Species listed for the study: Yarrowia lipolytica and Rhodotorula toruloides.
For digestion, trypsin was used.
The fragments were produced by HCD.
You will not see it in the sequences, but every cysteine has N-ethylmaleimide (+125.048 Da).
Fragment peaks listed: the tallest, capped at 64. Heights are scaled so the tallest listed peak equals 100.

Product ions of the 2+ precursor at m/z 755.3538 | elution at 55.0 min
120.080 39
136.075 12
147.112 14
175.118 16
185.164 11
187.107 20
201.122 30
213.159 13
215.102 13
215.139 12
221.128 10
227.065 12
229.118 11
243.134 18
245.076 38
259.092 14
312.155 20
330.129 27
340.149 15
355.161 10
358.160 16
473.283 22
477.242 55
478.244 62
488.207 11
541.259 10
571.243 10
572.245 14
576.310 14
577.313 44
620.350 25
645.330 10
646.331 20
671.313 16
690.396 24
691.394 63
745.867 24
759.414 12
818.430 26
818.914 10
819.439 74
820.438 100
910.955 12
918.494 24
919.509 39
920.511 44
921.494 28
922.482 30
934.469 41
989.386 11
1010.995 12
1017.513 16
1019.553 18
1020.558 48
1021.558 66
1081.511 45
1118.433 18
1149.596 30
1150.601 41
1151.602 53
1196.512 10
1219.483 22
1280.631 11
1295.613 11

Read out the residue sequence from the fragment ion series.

The 2+ precursor ion, m/z 755.3538, has neutral mass 1508.693 Da.

y ladder as read from the C-terminus, with water plus a proton (19.018) as the base:
y1 175.118: +156.100 = R
y 473.283: +298.165 = an unassigned stretch
y 620.350: +147.067 = F
y 691.394: +71.044 = A
y 820.438: +129.044 = E
y 934.469: +114.031 = N
y 1081.511: +147.042 = M(+15.99)
y 1295.613: +214.102 = a gap (could be D + V, in either order)
Step from the final y ion to the whole peptide (MH+): 214.09 = a gap (could be D + V, in either order)

b-ion series, N-terminus onward, starting at 1.007 (a proton):
b2 215.102: +214.095 = a gap (could be D + V, in either order)
b3 330.129: +115.027 = D

Joining the ladders at b 330.129 and y 1081.511: 99.07 = V

Together the steps give [gap 214.095]DVM(ox)NEAF[gap 298.165]R, with each open stretch written as its mass.

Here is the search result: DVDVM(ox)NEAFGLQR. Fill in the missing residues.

DV weighs 214.095, for the gap of 214.095.
GLQ weighs 298.164, for the gap of 298.165.
Whole peptide: calculated 1508.693 Da, measured 1508.693.

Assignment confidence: confident, 99%
Ion assignments:
- imm F, 120.08
- y1, 175.12
- a2, 187.11
- b2, 215.10
- b3, 330.13
- y4, 473.28
- y9²⁺, 541.26
- y5, 620.35
- y6, 691.39
- y7, 820.44
- y8, 934.47
- y9-CH4SO, 1017.51
- y9, 1081.51
- y11, 1295.61